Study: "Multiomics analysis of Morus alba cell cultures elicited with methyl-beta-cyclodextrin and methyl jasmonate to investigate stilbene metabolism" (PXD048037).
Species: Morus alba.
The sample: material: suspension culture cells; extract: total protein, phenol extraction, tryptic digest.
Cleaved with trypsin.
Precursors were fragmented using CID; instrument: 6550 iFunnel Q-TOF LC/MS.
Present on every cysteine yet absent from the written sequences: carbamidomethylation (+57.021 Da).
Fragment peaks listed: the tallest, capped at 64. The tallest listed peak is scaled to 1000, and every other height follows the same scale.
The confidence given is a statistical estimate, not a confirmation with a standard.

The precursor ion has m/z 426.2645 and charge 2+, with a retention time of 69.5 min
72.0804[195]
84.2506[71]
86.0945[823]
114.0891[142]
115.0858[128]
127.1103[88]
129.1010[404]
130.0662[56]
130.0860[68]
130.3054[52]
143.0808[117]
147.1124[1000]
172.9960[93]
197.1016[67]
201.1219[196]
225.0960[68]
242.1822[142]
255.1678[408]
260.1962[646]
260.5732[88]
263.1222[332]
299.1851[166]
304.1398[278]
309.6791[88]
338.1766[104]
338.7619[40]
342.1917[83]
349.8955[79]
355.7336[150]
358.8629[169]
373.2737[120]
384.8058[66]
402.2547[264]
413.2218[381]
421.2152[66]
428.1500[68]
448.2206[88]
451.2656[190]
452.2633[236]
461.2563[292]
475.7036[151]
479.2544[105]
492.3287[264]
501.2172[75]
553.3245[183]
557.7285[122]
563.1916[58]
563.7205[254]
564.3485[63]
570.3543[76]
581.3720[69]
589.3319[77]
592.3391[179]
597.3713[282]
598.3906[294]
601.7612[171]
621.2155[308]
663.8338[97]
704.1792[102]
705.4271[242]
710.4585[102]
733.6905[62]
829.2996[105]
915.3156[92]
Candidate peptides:
- RNAHLLK (highly likely, 90%)
Formula: C37H66N14O9
Calculated monoisotopic mass: 850.5137 Da
Precursor mass error: +0.9 ppm
Intensity explained: 35%
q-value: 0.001
Peak annotations:
147.1124,y1+
260.1962,y2+
373.2737,y3+
581.3720,y5+
342.1917,b3+
479.2544,b4+
592.3391,b5+
705.4271,b6+
129.1010,y1-H2O+
130.0860,y1-NH3+
492.3287,y4-H2O+
564.3485,y5-NH3+
86.0945,immonium L/I